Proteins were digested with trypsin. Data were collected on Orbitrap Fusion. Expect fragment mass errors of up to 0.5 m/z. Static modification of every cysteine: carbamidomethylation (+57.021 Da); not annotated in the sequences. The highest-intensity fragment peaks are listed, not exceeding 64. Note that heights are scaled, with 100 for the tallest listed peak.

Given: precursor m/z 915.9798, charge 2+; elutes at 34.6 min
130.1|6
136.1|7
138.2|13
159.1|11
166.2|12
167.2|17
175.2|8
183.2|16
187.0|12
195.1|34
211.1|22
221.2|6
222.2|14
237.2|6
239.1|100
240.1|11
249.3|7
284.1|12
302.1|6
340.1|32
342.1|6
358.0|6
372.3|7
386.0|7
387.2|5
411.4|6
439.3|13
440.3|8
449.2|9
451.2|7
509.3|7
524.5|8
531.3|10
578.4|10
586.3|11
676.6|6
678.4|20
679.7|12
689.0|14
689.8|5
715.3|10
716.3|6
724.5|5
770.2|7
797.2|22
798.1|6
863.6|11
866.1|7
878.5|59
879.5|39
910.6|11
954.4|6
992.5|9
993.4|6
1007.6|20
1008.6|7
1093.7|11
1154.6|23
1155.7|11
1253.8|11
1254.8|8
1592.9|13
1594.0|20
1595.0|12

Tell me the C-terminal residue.
R = arginine.

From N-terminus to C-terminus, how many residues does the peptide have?
The peptide has 16 residues.

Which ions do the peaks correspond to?
175.2 = y1 +R, 387.2 = y3 +IV, 524.5 = y4 +H, 724.5 = y6 +AE, 878.5 = y8 +PG, 1007.6 = y9 +E, 1154.6 = y10 +F, 1253.8 = y11 +V, 1592.9 = y14 +PIE, 797.2 = y14++, 239.1 = b2 +TH, 449.2 = b4 +PI, 578.4 = b5 +E, 221.2 = b2-H2O, 211.1 = a2, 879.5 = y8 isotope, 1008.6 = y9 isotope, 1155.7 = y10 isotope, 1254.8 = y11 isotope

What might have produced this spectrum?
1. THPIEVFEPGAEHIVR (confidence 99%)

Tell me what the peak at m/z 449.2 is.
The ion b4 accounts for m/z 449.2: the first 4 residues (THPI), charge 1+.

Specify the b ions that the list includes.
b2, b4 and b5.

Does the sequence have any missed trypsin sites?
The peptide contains none.